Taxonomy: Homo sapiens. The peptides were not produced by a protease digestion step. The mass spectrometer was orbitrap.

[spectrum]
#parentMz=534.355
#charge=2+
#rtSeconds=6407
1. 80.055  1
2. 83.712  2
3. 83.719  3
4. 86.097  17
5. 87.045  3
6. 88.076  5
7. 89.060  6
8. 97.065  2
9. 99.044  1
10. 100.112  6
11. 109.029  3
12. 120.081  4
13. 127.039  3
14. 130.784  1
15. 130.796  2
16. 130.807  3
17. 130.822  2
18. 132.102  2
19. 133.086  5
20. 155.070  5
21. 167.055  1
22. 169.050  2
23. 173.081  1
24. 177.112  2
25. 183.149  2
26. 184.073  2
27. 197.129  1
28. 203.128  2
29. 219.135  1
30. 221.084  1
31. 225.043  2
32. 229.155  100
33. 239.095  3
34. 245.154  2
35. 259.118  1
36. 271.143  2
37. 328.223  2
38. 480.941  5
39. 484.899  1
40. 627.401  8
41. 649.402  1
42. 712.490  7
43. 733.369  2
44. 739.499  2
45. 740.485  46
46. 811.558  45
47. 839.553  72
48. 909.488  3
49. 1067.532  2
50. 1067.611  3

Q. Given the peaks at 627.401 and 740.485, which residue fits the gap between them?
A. For a gap of 113.084, the match is leucine or isoleucine (L/I), with residue mass 113.084.

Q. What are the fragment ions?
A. 132.102 [y1 +L], 229.155 [y2 +P], 328.223 [y3 +V], 627.401 [b5], 740.485 [b6 +L], 839.553 [b7 +V], 712.490 [a6], 811.558 [a7], 197.129 [int VP], 86.097 [immonium L/I]

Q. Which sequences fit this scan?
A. MRLLLLVPL [very high, 99%]

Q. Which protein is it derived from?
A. Papilin (PAPLN, O95428), residues 1 to 9.